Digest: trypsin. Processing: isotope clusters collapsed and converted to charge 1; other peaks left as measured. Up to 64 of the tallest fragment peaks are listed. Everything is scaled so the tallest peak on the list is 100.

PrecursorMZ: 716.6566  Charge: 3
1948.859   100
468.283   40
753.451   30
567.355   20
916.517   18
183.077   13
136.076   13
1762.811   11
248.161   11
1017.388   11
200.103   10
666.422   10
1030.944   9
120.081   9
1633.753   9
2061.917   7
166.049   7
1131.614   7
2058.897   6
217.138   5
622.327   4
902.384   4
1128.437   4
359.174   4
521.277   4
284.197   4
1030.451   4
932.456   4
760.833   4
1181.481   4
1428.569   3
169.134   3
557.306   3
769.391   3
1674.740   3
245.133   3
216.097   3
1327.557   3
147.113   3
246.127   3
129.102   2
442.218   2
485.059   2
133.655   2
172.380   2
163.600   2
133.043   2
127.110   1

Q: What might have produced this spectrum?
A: AQGEEIRSDDDYFTC(cam)ITK (very high)

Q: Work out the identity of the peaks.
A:
- imm F, 120.081
- y1-H2O, 129.102
- imm C(cam), 133.043
- imm Y, 136.076
- y1, 147.113
- b2-NH3, 183.077
- b2, 200.103
- y2, 248.161
- y4, 521.277
- y5, 622.327
- y12^2, 760.833
- y6, 769.391
- y7, 932.456
- y8-NH3, 1030.451
- y13, 1633.753
- y14, 1762.811
- y16, 1948.859
- y17-H2O, 2058.897

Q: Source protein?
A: DnaJ homolog subfamily C member 2 (SFRICE003487.2, A0A2H1VI51, Spodoptera frugiperda), residues 116 to 133 (shared; other genes: 2).

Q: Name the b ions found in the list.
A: b2.

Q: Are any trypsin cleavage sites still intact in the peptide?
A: n = 1; after R7.

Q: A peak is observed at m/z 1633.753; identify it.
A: The peak at m/z 1633.753 belongs to y13, i.e. the last 13 residues (IRSDDDYFTCITK), charge 1+.